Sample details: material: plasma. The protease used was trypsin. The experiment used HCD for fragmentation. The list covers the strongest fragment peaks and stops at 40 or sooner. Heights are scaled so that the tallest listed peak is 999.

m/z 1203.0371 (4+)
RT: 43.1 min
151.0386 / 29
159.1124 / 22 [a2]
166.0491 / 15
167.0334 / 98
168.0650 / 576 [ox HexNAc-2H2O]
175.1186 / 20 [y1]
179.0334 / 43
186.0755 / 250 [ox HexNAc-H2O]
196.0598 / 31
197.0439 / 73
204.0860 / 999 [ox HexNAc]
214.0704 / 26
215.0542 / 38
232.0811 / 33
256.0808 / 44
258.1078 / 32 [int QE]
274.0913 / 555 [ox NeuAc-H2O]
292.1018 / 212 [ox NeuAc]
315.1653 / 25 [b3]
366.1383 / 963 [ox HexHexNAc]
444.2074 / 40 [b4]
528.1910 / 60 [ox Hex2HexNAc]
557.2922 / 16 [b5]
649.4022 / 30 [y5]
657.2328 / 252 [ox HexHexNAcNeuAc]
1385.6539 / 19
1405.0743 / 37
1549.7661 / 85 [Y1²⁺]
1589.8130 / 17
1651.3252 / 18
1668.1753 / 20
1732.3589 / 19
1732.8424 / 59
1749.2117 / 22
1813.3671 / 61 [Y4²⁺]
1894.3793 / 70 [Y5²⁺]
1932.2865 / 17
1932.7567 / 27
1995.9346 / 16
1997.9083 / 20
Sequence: SVQEIQATFFYFTPN[Glycan:HexNAc4Hex5NeuAc1]KTEDTIFLR (confidence 90%)
Molecular formula: C208H318N36O93; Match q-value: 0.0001; Neutral mass: 4808.119 Da